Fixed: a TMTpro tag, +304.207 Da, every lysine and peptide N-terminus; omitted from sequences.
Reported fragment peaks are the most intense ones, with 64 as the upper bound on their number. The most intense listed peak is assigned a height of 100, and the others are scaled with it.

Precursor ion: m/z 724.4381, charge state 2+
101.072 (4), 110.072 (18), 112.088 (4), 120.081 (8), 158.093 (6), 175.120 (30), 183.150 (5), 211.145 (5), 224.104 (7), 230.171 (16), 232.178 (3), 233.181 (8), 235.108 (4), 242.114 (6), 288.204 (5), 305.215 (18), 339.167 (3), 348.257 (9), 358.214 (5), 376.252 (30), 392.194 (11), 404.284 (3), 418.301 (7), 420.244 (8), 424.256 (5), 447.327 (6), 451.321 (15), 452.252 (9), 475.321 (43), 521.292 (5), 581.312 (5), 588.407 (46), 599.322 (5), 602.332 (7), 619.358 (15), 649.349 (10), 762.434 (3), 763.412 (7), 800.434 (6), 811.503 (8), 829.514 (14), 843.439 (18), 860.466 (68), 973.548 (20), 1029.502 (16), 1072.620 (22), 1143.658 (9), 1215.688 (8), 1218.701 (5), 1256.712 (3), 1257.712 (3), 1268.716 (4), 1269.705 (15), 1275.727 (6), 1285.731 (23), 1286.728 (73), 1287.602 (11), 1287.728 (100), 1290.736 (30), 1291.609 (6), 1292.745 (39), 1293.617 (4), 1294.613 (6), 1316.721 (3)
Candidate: AVLPGSPIFSR
Confidence: near certain, 99%
Precursor error: +6.7 ppm
Share of listed intensity explained: 46%
Backbone bonds with an ion: 6 of 10
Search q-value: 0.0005
Protein's organism: Mus musculus
Stretches of unproven order: G5-S6, P7-S10
Matched peaks:
112.09,imm. R-NH3
120.08,imm. F
158.09,y(1)-NH3
175.12,y(1)
224.10,PGS-H2O internal
242.11,PGS internal
305.22,intact tag
339.17,PGSP internal
348.26,a(1)
358.21,PIF internal
376.25,b(1)
392.19,y(3)-NH3
447.33,a(2)
452.25,PGSPI internal
475.32,b(2)
588.41,b(3)
599.32,PGSPIF internal
602.33,y(5)-NH3
619.36,y(5)
763.41,y(7)
811.50,b(6)-H2O
829.51,b(6)
843.44,y(8)-NH3
860.47,y(8)
973.55,y(9)
1072.62,y(10)

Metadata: The sample originates from Mus musculus. Sample details: material: heart tissue; fraction: 31. Proteins were digested with trypsin. Peptides were fragmented with HCD and the spectra were recorded on Q Exactive HF.